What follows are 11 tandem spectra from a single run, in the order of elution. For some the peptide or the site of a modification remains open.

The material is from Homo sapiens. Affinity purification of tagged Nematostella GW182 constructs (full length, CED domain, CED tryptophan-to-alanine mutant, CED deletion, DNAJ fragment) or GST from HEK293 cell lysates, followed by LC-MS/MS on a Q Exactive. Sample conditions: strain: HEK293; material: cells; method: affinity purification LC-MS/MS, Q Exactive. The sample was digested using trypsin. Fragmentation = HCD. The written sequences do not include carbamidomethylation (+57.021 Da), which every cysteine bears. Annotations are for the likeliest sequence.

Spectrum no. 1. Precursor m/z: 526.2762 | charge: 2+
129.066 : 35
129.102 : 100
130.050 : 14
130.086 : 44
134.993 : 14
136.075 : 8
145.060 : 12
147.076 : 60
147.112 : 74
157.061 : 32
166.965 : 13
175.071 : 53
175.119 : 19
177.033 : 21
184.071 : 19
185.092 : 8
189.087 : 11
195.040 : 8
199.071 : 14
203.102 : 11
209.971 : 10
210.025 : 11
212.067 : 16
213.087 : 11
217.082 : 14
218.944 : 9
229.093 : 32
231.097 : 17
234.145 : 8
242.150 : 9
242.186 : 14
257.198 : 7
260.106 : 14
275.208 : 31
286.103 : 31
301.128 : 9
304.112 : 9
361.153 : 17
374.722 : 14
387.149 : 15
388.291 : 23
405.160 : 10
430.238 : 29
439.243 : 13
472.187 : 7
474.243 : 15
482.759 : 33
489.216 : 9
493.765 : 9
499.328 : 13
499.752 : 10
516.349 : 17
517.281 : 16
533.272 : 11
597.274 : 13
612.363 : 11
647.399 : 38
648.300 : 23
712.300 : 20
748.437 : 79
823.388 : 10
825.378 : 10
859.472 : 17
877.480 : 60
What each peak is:
  147.112 y1
  275.208 y2
  388.291 y3
  516.349 y4
  748.437 y6
  374.722 y6(2+)
  877.480 y7
  439.243 y7(2+)
  482.759 y8(2+)
  175.071 b2
  304.112 b3
  405.160 b4
  129.102 y1-H2O
  130.086 y1-NH3
  257.198 y2-H2O
  859.472 y7-H2O
  430.238 y7-H2O(2+)
  474.243 y8-NH3(2+)
  157.061 b2-H2O
  286.103 b3-H2O
  387.149 b4-H2O
  147.076 a2
  189.087 internal SE-CO
  199.071 internal SE-H2O
  203.102 internal ET-CO
  213.087 internal ET-H2O
  217.082 internal SE
  231.097 internal ET
  242.150 internal QL
  242.186 internal LK
  260.106 internal MQ
  361.153 internal TMQ
Proposed sequence: SSETMQLKK, near certain, 99%
Precursor mass error: -0.1 ppm
Intensity explained: 66%

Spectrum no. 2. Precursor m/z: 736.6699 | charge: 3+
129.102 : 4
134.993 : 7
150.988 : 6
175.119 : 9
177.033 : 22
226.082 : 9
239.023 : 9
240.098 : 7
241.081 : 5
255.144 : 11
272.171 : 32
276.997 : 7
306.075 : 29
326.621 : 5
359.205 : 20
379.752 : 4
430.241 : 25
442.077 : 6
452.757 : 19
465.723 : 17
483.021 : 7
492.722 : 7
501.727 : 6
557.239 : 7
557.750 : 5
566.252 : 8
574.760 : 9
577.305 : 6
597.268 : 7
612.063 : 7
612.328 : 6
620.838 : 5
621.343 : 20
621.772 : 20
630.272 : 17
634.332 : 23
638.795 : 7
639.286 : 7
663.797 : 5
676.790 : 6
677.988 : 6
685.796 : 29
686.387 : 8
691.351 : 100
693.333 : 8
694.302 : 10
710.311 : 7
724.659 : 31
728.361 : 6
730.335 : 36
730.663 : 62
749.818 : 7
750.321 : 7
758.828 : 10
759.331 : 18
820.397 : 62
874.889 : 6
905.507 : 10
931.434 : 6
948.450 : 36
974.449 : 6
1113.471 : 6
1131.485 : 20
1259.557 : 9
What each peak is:
  175.119 y1
  272.171 y2
  359.205 y3
  430.241 y4
  577.305 y5
  634.332 y6
  691.351 y7
  820.397 y8
  948.450 y9
  874.889 y15(2+)
  501.727 b8(2+)
  1131.485 b9
  566.252 b9(2+)
  1259.557 b10
  630.272 b10(2+)
  694.302 b11(2+)
  758.828 b12(2+)
  255.144 y2-NH3
  931.434 y9-NH3
  465.723 y9-H2O(2+)
  226.082 b2-H2O
  492.722 b8-H2O(2+)
  1113.471 b9-H2O
  557.239 b9-H2O(2+)
  621.772 b10-NH3(2+)
  685.796 b11-NH3(2+)
  749.818 b12-H2O(2+)
  750.321 b12-NH3(2+)
  730.335 precursor-H2O(3+)
  730.663 precursor-NH3(3+)
  759.331 b12(2+) M+1
Proposed sequence: ENSKREEEEQQEGGFASPR with an M+1 precursor, very likely, 90%
Intensity explained: 68%

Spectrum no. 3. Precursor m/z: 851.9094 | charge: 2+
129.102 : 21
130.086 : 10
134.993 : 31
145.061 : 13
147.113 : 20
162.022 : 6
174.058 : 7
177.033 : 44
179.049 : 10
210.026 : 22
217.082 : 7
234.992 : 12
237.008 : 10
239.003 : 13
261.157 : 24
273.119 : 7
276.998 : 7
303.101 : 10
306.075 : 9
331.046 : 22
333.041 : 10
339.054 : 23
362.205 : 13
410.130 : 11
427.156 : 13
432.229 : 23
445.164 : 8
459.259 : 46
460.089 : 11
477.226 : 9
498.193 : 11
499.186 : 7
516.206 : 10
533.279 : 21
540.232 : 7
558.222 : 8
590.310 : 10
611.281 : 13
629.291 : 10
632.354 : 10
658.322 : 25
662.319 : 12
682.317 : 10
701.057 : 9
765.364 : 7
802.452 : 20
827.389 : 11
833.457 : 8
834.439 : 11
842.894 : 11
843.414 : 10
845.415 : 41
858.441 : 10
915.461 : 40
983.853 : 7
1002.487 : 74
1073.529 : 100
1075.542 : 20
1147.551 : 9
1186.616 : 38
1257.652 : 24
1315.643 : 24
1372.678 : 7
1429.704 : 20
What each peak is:
  147.113 y1
  432.229 y4
  533.279 y5
  662.319 y6
  858.441 y8
  915.461 y9
  1002.487 y10
  1073.529 y11
  1186.616 y12
  1257.652 y13
  1372.678 y14
  1429.704 y15
  145.061 b2
  273.119 b3
  445.164 b5
  516.206 b6
  629.291 b7
  129.102 y1-H2O
  130.086 y1-NH3
  427.156 b5-H2O
  498.193 b6-H2O
  611.281 b7-H2O
  682.317 b8-H2O
  842.894 precursor-NH3(2+)
Proposed sequence: SGQGDALASGPVETGPMK with an M+1 precursor, very likely, 90%
Intensity explained: 47%

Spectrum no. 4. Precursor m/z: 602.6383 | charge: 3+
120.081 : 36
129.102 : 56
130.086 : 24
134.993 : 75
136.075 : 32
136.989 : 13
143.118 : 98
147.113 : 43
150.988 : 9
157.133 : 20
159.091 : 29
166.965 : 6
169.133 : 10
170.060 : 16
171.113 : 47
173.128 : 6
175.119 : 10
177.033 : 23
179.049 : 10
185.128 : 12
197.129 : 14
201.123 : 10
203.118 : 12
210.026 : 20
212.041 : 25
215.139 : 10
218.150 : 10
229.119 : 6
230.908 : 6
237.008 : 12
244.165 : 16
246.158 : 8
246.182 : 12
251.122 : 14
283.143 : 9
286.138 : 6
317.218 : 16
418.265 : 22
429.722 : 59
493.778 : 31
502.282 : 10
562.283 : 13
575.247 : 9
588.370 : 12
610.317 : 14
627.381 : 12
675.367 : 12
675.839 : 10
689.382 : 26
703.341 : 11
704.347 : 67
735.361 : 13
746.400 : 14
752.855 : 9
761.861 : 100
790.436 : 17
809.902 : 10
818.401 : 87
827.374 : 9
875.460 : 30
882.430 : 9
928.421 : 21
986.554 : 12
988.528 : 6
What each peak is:
  147.113 y1
  317.218 y3
  418.265 y4
  588.370 y6
  502.282 y10(2+)
  610.317 y12(2+)
  675.839 y13(2+)
  704.347 y14(2+)
  761.861 y15(2+)
  818.401 y16(2+)
  171.113 b2
  129.102 y1-H2O
  130.086 y1-NH3
  201.123 y4-NH3(2+)
  752.855 y15-H2O(2+)
  143.118 a2
  229.119 internal ID
  286.138 internal IDG
Proposed sequence: AVIDGMTDRSGDVATGLK, near certain, 99%
Precursor mass error: -3.2 ppm
Intensity explained: 45%

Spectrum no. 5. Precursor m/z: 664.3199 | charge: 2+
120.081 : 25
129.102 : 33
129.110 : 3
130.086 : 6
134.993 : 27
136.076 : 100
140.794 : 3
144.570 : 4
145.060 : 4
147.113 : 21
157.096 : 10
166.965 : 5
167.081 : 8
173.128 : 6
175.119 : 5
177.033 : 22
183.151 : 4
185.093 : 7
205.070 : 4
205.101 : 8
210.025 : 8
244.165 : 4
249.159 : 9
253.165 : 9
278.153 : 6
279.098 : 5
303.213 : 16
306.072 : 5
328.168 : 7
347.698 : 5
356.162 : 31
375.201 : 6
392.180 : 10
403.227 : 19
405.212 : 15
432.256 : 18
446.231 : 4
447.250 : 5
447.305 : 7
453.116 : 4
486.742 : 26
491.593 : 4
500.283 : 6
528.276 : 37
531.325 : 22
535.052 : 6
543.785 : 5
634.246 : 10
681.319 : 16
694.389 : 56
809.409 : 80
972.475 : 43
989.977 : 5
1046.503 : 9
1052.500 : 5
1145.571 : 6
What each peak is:
  147.113 y1
  303.213 y2
  432.256 y3
  531.325 y4
  694.389 y5
  347.698 y5(2+)
  809.409 y6
  405.212 y6(2+)
  972.475 y7
  486.742 y7(2+)
  356.162 b3
  634.246 b5
  129.102 y1-H2O
  130.086 y1-NH3
  328.168 a3
  279.098 internal YD
  392.180 internal LYD
  136.076 imm(Y)
Proposed sequence: [-17.0265]-QMLYDYVERK, near certain, 99%
Precursor mass error: -1.9 ppm
Intensity explained: 60%

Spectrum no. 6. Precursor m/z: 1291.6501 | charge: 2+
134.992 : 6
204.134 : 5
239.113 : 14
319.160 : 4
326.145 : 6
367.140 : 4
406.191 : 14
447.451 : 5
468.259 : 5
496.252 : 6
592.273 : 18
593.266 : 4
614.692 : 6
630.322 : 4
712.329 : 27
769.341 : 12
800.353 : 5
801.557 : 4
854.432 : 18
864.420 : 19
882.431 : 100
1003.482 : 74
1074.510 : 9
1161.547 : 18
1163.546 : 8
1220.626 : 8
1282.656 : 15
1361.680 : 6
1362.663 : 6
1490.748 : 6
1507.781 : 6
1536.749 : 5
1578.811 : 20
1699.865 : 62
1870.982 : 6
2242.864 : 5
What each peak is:
  204.134 y2
  319.160 y3
  406.191 y4
  592.273 y5
  1003.482 y10
  1074.510 y11
  1161.547 y12
  1361.680 y14
  1699.865 y17
  239.113 b2
  326.145 b3
  496.252 b5
  712.329 b7
  769.341 b8
  882.431 b9
  1220.626 b12
  1507.781 b15
  1578.811 b16
  864.420 b9-H2O
  1490.748 b15-NH3
  468.259 a5
  854.432 a9
Proposed sequence: THSGLTDGIPLQSISAPGSGIWSDGK with an M+1 precursor, very likely, 90%
Intensity explained: 85%

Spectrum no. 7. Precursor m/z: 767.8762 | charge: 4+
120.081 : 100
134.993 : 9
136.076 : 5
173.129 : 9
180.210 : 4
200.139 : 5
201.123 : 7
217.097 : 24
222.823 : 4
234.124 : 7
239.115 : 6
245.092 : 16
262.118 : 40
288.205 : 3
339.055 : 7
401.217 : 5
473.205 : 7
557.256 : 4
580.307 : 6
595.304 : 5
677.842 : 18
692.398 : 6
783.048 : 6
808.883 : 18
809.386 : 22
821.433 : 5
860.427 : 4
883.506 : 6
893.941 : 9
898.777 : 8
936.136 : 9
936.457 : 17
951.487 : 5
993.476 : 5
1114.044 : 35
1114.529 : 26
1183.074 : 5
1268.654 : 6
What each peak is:
  692.398 y5
  677.842 y11(2+)
  808.883 y13(2+)
  893.941 y15(2+)
  1114.044 y19(2+)
  936.136 y24(3+)
  262.118 b2
  245.092 b2-NH3
  473.205 b4-NH3
  234.124 a2
  239.115 internal TH
  120.081 imm(F)
  809.386 y13(2+) M+1
Proposed sequence: FNLDLTHPVEDGIFDSGNFEQFLREK with an M+1 precursor, toss-up, 60%

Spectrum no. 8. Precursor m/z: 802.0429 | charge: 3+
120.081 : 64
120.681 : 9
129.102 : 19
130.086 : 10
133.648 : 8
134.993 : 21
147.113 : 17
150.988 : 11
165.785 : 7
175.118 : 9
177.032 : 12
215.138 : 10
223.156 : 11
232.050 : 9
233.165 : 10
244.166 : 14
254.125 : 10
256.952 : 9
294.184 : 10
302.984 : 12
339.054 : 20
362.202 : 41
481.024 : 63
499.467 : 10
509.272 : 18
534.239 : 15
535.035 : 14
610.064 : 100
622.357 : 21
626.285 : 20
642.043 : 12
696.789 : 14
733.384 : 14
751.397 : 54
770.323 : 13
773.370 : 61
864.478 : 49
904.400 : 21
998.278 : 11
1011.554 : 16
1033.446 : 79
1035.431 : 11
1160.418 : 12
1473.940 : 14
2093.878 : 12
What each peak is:
  147.113 y1
  362.202 y3
  509.272 y4
  622.357 y5
  751.397 y6
  864.478 y7
  1011.554 y8
  626.285 b5
  904.400 b7
  1033.446 b8
  696.789 b11(2+)
  770.323 b12(2+)
  129.102 y1-H2O
  130.086 y1-NH3
  733.384 y6-H2O
  254.125 b2-NH3
  120.081 imm(F)
Proposed sequence: NRPEEFMEMNNFIELFSQK with an M+1 precursor, very likely, 90%
Intensity explained: 48%

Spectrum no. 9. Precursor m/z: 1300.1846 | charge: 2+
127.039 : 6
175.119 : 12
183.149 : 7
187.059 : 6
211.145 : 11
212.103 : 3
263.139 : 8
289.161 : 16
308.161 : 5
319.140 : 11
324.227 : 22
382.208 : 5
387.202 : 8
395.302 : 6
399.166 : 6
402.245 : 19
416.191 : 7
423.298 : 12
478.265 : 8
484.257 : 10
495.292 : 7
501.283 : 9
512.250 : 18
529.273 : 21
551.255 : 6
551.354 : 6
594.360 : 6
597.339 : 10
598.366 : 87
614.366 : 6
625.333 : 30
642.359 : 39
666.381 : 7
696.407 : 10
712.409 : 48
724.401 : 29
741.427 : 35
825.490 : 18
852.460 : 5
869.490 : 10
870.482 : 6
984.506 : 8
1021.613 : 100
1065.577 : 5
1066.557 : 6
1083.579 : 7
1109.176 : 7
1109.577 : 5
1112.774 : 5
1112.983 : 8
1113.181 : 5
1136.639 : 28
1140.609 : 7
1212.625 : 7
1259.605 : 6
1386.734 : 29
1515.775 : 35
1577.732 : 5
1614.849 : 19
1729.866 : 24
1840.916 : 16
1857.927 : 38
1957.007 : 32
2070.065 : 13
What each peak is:
  175.119 y1
  289.161 y2
  402.245 y3
  598.366 y5
  712.409 y6
  825.490 y7
  1021.613 y9
  1136.639 y10
  1386.734 y12
  1515.775 y13
  1614.849 y14
  1729.866 y15
  1857.927 y16
  1957.007 y17
  2070.065 y18
  1140.609 y20(2+)
  319.140 b3
  416.191 b4
  529.273 b5
  642.359 b6
  741.427 b7
  869.490 b8
  984.506 b9
  1083.579 b10
  1212.625 b11
  1577.732 b14
  1840.916 y16-NH3
  399.166 b4-NH3
  512.250 b5-NH3
  625.333 b6-NH3
  724.401 b7-NH3
  852.460 b8-NH3
  1065.577 b10-H2O
  1066.557 b10-NH3
  501.283 a5
  614.366 a6
  183.149 internal PL-CO
  211.145 internal PL
  212.103 internal NP
  324.227 internal PLL
  382.208 internal GNPL
  423.298 internal PLLV
  551.354 internal PLLVQ
  666.381 internal PLLVQD
Proposed sequence: FGNPLLVQDVESYDPVLNPVLNR with an M+1 precursor, very likely, 90%
Intensity explained: 86%

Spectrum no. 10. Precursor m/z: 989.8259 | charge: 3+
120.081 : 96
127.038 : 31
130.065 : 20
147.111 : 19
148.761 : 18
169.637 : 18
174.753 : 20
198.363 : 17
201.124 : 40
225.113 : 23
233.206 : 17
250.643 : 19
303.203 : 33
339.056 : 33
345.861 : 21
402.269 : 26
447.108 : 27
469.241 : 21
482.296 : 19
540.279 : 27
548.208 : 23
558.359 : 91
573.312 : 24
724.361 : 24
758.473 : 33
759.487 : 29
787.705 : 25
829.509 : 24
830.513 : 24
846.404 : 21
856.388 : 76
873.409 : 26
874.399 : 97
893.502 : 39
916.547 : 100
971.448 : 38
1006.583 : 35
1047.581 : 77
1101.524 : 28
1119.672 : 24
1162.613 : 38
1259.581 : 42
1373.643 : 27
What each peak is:
  147.111 y1
  303.203 y3
  402.269 y4
  558.359 y6
  758.473 y8
  829.509 y9
  916.547 y10
  1047.581 y11
  1162.613 y12
  724.361 y15(2+)
  540.279 b6
  1259.581 b12
  201.124 internal LS
  469.241 internal PGNLS
  120.081 imm(F)
  830.513 y9 M+1
Proposed sequence: ASPGNLSQFEDILFGNNDMSASIGVVGVK with an M+1 precursor, very likely, 90%
Intensity explained: 47%

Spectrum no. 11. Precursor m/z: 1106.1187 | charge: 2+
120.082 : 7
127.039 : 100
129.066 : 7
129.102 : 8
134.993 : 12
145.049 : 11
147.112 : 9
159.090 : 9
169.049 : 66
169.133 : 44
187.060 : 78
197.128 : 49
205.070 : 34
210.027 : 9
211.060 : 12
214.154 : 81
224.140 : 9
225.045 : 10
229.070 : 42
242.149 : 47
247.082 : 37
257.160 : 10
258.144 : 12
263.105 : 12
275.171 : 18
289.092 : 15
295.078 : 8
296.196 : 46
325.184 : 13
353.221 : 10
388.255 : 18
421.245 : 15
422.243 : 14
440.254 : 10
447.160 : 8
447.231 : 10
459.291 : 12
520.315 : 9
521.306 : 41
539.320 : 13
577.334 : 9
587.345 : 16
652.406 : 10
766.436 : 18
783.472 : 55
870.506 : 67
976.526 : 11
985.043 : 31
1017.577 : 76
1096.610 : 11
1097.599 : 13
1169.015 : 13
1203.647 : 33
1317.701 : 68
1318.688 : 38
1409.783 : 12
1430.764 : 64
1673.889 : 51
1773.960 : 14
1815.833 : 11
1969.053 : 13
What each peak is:
  147.112 y1
  275.171 y2
  388.255 y3
  459.291 y4
  587.345 y5
  783.472 y7
  870.506 y8
  1017.577 y9
  1203.647 y10
  1317.701 y11
  1430.764 y12
  1673.889 y15
  1969.053 y18
  985.043 y18(2+)
  242.149 b2
  129.102 y1-H2O
  257.160 y2-H2O
  258.144 y2-NH3
  766.436 y7-NH3
  976.526 y18-NH3(2+)
  224.140 b2-H2O
  421.245 b4-NH3
  520.315 b5-NH3
  577.334 b6-NH3
  214.154 a2
  1096.610 precursor-H2O(2+)
  169.133 internal PV-CO
  197.128 internal PV
  296.196 internal PVV
  325.184 internal PVQ
  539.320 internal PVVGSV
  120.082 imm(F)
  159.090 imm(W)
Proposed sequence: QIPVVGSVLNWFSPVQALQK with an M+1 precursor, very likely, 90%
Intensity explained: 59%